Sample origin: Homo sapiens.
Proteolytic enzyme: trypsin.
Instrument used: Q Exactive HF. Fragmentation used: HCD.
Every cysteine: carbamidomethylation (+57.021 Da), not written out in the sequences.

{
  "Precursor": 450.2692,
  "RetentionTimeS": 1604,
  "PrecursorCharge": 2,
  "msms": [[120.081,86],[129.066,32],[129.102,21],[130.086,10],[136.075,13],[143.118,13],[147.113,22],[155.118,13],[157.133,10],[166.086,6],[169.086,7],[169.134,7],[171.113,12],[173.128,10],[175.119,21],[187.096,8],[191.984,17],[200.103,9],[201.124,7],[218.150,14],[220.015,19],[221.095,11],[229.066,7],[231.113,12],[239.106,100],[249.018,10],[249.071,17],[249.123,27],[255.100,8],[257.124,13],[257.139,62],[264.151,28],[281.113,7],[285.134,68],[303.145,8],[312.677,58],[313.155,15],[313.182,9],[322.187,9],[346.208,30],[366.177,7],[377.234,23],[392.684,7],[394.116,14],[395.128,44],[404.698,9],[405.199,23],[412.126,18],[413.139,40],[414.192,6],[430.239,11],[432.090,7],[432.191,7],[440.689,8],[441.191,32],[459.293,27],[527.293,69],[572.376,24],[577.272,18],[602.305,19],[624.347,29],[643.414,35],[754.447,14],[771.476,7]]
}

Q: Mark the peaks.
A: [(147.113, "y1"), (218.150, "y2"), (346.208, "y4"), (459.293, "y5"), (572.376, "y6"), (643.414, "y7"), (771.476, "y8"), (129.066, "b2"), (257.124, "b3"), (129.102, "y1-H2O"), (130.086, "y1-NH3"), (201.124, "y2-NH3"), (754.447, "y8-NH3")]

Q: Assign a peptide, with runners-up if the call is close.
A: {"GAQALLGAAK": "confident"}

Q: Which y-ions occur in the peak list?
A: y1, y2, y4, y5, y6, y7 and y8.

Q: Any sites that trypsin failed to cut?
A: It has none.